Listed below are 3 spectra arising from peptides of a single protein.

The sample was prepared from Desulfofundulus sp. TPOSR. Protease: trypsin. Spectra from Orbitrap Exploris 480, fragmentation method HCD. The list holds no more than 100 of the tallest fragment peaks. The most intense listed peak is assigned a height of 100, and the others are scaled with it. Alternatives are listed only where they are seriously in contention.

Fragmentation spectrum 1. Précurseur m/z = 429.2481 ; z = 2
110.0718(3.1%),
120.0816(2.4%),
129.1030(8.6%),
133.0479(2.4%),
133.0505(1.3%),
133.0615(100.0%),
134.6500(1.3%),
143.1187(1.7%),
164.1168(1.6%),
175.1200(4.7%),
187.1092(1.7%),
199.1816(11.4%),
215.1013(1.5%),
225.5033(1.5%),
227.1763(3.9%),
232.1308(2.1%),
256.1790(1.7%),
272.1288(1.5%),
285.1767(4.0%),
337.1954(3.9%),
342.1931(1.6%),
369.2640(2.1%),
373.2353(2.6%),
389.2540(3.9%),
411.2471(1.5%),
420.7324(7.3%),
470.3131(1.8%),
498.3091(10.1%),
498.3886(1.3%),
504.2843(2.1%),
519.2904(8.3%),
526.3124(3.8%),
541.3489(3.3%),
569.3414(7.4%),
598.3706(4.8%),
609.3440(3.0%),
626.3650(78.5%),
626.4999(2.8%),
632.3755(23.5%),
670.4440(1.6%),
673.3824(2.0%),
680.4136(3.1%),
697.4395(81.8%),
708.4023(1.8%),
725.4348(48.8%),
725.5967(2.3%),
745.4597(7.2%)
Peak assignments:
y1 +N	133.0615
y2 +V	232.1308
b2 +RV	256.1790
b3 +I	369.2640
b4 +E	498.3091
b5 +A	569.3414
b5 2+	285.1767
b6 +G	626.3650
b7 +V	725.4348
y2-NH3	215.1013
y3-NH3	272.1288
b6-NH3	609.3440
b7-NH3	708.4023
a4	470.3131
a5	541.3489
a6	598.3706
a7	697.4395
p-NH3 2+	420.7324
Peptide: RVIEAGVN
Estimated probability: 99%

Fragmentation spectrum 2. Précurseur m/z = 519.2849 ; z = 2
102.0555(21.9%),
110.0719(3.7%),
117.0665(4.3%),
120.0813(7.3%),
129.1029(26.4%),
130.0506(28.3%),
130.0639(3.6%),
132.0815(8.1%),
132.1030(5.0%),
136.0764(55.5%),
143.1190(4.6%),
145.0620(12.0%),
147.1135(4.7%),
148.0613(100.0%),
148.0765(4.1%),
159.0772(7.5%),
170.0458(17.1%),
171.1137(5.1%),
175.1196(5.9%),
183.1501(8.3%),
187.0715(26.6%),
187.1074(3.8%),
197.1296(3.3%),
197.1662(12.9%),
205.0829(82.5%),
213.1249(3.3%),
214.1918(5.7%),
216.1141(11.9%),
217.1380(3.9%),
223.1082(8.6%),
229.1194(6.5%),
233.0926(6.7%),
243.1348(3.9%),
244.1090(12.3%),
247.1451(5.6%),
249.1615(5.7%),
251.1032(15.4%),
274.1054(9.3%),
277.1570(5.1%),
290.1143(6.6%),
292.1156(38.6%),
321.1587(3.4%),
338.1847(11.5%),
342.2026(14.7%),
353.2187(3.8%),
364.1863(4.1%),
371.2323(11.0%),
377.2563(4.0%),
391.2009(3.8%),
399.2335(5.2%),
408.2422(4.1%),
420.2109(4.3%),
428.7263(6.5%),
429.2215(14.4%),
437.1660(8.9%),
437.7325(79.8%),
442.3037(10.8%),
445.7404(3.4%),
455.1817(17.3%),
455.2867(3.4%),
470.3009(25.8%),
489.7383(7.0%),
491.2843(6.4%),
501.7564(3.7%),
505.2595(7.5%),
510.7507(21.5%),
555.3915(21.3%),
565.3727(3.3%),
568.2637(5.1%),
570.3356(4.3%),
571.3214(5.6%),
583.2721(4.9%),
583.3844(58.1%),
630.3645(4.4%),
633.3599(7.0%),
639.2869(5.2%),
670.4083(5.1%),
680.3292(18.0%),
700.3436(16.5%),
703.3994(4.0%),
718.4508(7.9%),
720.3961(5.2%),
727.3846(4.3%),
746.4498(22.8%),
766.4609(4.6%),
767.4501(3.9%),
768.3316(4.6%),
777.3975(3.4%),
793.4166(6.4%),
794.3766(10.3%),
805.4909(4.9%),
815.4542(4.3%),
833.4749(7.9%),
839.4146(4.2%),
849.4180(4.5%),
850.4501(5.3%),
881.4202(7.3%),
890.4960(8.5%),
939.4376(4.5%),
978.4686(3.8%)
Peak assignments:
y1 +E	148.0613
y2 +G	205.0829
y3 +S	292.1156
y4 +Y	455.1817
y5 +I	568.2637
b3 +KIE	371.2323
b4 +V	470.3009
b5 +I	583.3844
b6 +Y	746.4498
b7 +S	833.4749
b8 +G	890.4960
y1-H2O	130.0506
y2-H2O	187.0715
y3-H2O	274.1054
y4-H2O	437.1660
b3-H2O	353.2187
b5-H2O	565.3727
b7-H2O 2+	408.2422
a2	214.1918
a4	442.3037
a5	555.3915
a6	718.4508
a7	805.4909
internal-SG-CO	117.0665
internal-SG	145.0620
internal-YS-CO	223.1082
internal-EV	229.1194
internal-YS-H2O	233.0926
internal-IE	243.1348
internal-IY-CO	249.1615
internal-YS	251.1032
internal-IY	277.1570
internal-IEV	342.2026
internal-IYS	364.1863
internal-IEVI	455.2867
Imm-E	102.0555
Imm-Y	136.0764
Peptide: KIEVIYSGE
Estimated probability: 99%

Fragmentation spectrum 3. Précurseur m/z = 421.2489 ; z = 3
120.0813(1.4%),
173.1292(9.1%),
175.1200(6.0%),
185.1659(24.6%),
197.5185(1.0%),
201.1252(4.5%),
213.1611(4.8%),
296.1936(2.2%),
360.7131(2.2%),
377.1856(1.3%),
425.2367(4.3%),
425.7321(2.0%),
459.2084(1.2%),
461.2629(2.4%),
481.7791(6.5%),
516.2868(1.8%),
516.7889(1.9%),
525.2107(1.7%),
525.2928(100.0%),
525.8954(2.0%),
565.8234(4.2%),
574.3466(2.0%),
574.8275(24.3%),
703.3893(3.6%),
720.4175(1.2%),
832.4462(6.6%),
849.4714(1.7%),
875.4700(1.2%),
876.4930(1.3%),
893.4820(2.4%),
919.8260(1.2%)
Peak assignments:
y1 +R	175.1200
y4 2+ +LFR	296.1936
y5 +E	720.4175
y5 2+	360.7131
y6 +E	849.4714
y6 2+	425.2367
y7 2+ +L	481.7791
y8 2+ +S	525.2928
y9 2+ +V	574.8275
b2 +LV	213.1611
y3-NH3	461.2629
y4-NH3	574.3466
y5-NH3	703.3893
y6-NH3	832.4462
y8-H2O 2+	516.2868
y9-H2O 2+	565.8234
a2	185.1659
internal-SL-CO	173.1292
internal-SL	201.1252
internal-SLEE	459.2084
Imm-F	120.0813
y8-H2O 2+ isotope	516.7889
Peptide: LVSLEELFRR
Estimated probability: 99%

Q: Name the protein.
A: D-3-phosphoglycerate dehydrogenase (SAMN02745219_03140, A0A1M6LFM6, Desulfofundulus thermosubterraneus).

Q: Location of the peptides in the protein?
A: RVIEAGVN (58-65), LVSLEELFRR (186-195), KIEVIYSGE (349-357).

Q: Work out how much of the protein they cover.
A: Sequence coverage is 5% (27 of 527 residues).